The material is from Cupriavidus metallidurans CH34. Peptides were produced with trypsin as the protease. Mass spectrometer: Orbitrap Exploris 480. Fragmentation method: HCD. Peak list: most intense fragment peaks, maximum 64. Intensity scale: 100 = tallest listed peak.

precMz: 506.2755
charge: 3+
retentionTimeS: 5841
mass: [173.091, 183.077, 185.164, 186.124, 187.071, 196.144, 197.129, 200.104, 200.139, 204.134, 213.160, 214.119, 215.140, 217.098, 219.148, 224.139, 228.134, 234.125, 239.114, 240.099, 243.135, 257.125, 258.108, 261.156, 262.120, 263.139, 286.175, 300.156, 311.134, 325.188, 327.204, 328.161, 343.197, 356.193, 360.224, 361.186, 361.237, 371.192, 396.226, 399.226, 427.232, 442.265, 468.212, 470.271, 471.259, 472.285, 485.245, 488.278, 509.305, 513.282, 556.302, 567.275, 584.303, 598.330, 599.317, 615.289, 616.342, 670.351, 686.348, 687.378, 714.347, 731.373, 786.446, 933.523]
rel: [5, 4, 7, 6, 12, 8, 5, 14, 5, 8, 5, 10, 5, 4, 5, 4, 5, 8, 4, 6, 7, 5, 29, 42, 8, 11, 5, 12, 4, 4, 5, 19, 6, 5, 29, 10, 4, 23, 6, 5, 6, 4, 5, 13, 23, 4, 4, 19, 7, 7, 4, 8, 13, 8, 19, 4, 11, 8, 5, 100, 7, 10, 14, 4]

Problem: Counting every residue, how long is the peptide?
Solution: Residue count: 15.

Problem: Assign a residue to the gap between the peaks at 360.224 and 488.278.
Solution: The interval measures 128.054 and matches glutamine (Q), residue mass 128.059.

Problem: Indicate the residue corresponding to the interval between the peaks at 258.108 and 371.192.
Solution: Spacing 113.084 -> leucine or isoleucine (L/I), residue mass 113.084.

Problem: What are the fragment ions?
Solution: 204.134 is y2 +GK, 261.156 is y3 +G, 360.224 is y4 +V, 488.278 is y5 +Q, 616.342 is y6 +Q, 687.378 is y7 +A, 786.446 is y8 +V, 933.523 is y9 +F, 258.108 is b3 +AGE, 371.192 is b4 +L, 584.303 is b6 +VN, 731.373 is b7 +F, 186.124 is y2-H2O, 343.197 is y4-NH3, 471.259 is y5-NH3, 599.317 is y6-NH3, 670.351 is y7-NH3, 240.099 is b3-H2O, 567.275 is b6-NH3, 714.347 is b7-NH3, 185.164 is int(LV-CO), 187.071 is int(GE), 200.104 is int(AQ), 200.139 is int(QV-CO), 213.160 is int(LV), 214.119 is int(VN), 215.140 is int(EL-CO), 228.134 is int(QV), 234.125 is int(NF-CO), 243.135 is int(EL), 257.125 is int(QQ), 262.120 is int(NF), 300.156 is int(GEL), 327.204 is int(LVN), 328.161 is int(AQQ), 356.193 is int(QQV), 361.186 is int(VNF), 399.226 is int(GELV), 427.232 is int(VAQQ)

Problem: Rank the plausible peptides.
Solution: AGELVNFVAQQVGGK - very high, 99%

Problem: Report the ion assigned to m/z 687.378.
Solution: mz=687.378; ion=y7; description=the last 7 residues (AQQVGGK), charge 1+